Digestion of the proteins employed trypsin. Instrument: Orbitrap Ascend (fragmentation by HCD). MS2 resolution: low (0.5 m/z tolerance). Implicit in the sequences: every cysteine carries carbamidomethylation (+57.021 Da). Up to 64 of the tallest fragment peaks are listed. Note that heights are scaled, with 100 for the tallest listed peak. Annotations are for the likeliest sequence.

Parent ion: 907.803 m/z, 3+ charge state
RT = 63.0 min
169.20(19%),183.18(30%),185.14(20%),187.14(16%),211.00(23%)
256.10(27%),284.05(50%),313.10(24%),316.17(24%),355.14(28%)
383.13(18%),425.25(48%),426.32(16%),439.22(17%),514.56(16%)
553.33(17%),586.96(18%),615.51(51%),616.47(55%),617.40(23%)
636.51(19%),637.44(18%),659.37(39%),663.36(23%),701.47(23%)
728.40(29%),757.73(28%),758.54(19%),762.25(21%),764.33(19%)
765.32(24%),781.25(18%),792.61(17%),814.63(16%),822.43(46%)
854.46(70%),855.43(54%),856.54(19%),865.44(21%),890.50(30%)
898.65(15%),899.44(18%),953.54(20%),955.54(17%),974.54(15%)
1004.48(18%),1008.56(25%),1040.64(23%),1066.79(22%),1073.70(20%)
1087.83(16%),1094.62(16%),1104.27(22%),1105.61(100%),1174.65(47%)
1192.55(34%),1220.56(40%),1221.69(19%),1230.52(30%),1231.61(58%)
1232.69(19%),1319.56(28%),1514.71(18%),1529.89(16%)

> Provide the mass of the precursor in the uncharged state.
Multiplying (m/z − 1.00728) by 3 gives a neutral mass of 2720.387 Da.

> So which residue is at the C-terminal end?
K (lysine).

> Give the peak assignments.
ion	m/z
y4+	439.22
y6+ +GY	659.37
y7+ +Y	822.43
y9+ +SV	1008.56
y10+ +P	1105.61
y10++	553.33
y11+ +D	1220.56
y12+ +V	1319.56
y14+ +PL	1529.89
b3+ +IDS	316.17
b6+ +IPH	663.36
b8+ +LN	890.50
b9+ +N	1004.48
b11+ +ST	1192.55
b11-H2O+	1174.65
b12-H2O++	636.51
y14++ or y21+++	765.32
y11+ isotope	1221.69

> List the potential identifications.
- IDSIPHLNNSTPLVDPSVYGYGVQK(+8) (confidence 99%)

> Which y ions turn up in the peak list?
y4, y6, y7, y9, y10, y11, y12 and y14.

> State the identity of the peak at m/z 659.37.
Peak at m/z 659.37, assigned y6+: the last 6 residues (GYGVQK), charge 1+.

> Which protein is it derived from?
Far upstream element-binding protein 3 (FUBP3, Q96I24), residues 33 to 57.

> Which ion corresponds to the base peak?
The identity of the m/z 1105.61 peak is y10+: the last 10 residues (PSVYGYGVQK), charge 1+.